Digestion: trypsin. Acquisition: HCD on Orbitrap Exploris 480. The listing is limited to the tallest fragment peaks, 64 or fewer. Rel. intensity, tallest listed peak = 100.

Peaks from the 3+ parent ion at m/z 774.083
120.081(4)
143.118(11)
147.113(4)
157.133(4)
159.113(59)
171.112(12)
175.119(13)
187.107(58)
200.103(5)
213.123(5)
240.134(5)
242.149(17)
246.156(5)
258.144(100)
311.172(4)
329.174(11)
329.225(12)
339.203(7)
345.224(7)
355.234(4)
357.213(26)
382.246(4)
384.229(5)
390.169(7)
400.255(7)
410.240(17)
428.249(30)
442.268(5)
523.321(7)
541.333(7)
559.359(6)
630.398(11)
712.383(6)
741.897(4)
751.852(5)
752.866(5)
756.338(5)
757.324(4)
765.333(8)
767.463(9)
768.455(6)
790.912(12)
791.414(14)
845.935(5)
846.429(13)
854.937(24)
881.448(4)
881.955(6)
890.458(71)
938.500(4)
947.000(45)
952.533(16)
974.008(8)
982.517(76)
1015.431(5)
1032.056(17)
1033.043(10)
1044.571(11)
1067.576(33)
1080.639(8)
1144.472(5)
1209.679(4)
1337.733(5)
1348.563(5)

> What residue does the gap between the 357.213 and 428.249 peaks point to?
gap=71.036; residue=alanine (A); residue mass=71.037

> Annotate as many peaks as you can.
- 175.12: y1
- 246.16: y2
- 345.22: y3
- 559.36: y5
- 630.40: y6
- 767.46: y7
- 384.23: y7²⁺
- 952.53: y9
- 1080.64: y10
- 1209.68: y11
- 1337.73: y12
- 790.91: y14²⁺
- 854.94: y15²⁺
- 890.46: y16²⁺
- 947.00: y17²⁺
- 982.52: y18²⁺
- 1032.06: y19²⁺
- 1067.58: y20²⁺
- 187.11: b2
- 258.14: b3
- 357.21: b4
- 428.25: b5
- 541.33: b6
- 845.94: b16²⁺
- 881.45: b17²⁺
- 846.43: y15-NH3²⁺
- 881.96: y16-NH3²⁺
- 938.50: y17-NH3²⁺
- 974.01: y18-NH3²⁺
- 240.13: b3-H2O
- 339.20: b4-H2O
- 410.24: b5-H2O
- 523.32: b6-H2O
- 159.11: a2
- 400.26: a5
- 143.12: internal VA-CO
- 171.11: internal VA
- 200.10: internal AQ
- 242.15: internal AVA
- 355.23: internal AVAI
- 791.41: y14²⁺ isotope

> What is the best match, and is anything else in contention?
SVAVAIAQNEQEKGQHATIVAR
Assignment confidence: 0.99
Alternatives: n/a

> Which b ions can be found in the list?
b2, b3, b4, b5, b6, b16 and b17.

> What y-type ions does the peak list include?
y1, y2, y3, y5, y6, y7, y9, y10, y11, y12, y14, y15, y16, y17, y18, y19 and y20.